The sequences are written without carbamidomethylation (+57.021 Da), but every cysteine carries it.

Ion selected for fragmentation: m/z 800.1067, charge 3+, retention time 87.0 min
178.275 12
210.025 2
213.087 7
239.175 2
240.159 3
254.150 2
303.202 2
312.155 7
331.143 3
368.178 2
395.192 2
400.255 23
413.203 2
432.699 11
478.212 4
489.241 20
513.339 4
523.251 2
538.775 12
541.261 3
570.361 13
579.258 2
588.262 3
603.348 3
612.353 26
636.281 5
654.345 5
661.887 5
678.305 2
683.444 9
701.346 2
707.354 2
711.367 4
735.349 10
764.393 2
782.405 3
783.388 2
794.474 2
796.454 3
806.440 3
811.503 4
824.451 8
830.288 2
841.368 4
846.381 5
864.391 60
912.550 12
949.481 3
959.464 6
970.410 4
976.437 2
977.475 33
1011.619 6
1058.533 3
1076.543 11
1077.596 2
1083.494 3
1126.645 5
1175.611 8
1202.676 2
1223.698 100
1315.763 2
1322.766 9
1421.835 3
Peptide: [+42.0106]-CKFTGVEIVVPDVTQLGLPGVK
How sure: likely
Lower-ranked matches: CK[+42.0106]FTGVEIVVPDVTQLGLPGVK - long shot
The site of the modification is ambiguous.
Organism: Saccharomyces cerevisiae
Ion assignments (best match):
y3: 303.202
y4: 400.255
y5: 513.339
y6: 570.361
y7: 683.444
y8: 811.503
y9: 912.550
y10: 1011.619
y11: 1126.645
y12: 1223.698
y12²⁺: 612.353
y13: 1322.766
y13²⁺: 661.887
y14: 1421.835
b2: 331.143
b3: 478.212
b4: 579.258
b5: 636.281
b6: 735.349
b6²⁺: 368.178
b7: 864.391
b7²⁺: 432.699
b8: 977.475
b8²⁺: 489.241
b9: 1076.543
b9²⁺: 538.775
b10: 1175.611
y8-NH3: 794.474
y12-H2O²⁺: 603.348
b7-H2O: 846.381
b8-H2O: 959.464
b9-H2O: 1058.533
a6: 707.354
a8: 949.481
internal-PD: 213.087
internal-PGV: 254.150
internal-VPD: 312.155
internal-PDVT: 413.203
internal-PDVTQ: 541.261
internal-PDVTQL: 654.345

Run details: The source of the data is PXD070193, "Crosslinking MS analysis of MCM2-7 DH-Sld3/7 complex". This one is from Saccharomyces cerevisiae. Conditions of this sample: run type: fraction series; material: purified MCM2-7 double hexamer-Sld3/Sld7 protein complex; treatment: BS3 crosslinking; dose: 5 mM BS3; extract: tryptic peptides, size exclusion enriched crosslinked peptides; fraction: SEC fraction 7. Digestion of the proteins employed trypsin. The instrument in this experiment was Orbitrap Fusion Lumos.